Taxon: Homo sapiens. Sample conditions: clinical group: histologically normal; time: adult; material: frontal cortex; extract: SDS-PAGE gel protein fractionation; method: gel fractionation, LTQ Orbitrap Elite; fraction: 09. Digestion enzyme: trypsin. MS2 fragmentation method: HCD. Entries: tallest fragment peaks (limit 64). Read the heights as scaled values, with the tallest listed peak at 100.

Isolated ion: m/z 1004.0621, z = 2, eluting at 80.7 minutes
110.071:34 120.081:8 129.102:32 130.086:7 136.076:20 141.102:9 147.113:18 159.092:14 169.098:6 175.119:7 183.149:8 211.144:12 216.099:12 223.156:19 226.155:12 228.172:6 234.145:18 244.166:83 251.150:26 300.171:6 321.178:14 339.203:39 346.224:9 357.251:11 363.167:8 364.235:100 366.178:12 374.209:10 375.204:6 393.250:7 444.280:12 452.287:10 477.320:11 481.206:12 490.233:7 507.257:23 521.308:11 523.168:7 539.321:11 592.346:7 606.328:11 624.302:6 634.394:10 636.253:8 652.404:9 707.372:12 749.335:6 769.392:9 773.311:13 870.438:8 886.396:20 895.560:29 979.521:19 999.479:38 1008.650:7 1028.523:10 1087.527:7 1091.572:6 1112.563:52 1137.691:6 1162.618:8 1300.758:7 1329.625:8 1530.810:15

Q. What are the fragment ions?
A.
- y1, 147.113
- y2, 244.166
- y3, 357.251
- y4, 444.280
- y8, 895.560
- y9, 1008.650
- y10, 1137.691
- y11, 1300.758
- y13, 1530.810
- b3, 364.235
- b4, 477.320
- b5, 592.346
- b6, 707.372
- b7, 870.438
- b8, 999.479
- b9, 1112.563
- y1-H2O, 129.102
- y1-NH3, 130.086
- y2-H2O, 226.155
- b3-H2O, 346.224
- int LP-CO, 183.149
- int LP, 211.144
- int LH-CO, 223.156
- int LH, 251.150
- int PLQ, 339.203
- int HID, 366.178
- int LPLQ, 452.287
- int HIDD, 481.206
- int DDYE, 523.168
- int PLQLS, 539.321
- int PLQLSL, 652.404
- imm. H, 110.071
- imm. Y, 136.076

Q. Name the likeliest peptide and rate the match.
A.
- ILHIDDYELPLQLSLPK [confident, 99%]

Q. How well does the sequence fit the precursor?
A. Calculation gives m/z 1004.0617, hence an error of +0.4 ppm.

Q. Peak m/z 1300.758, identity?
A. Assignment for m/z 1300.758: y11, i.e. the last 11 residues (YELPLQLSLPK), charge 1+.

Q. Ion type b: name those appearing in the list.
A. b3, b4, b5, b6, b7, b8 and b9.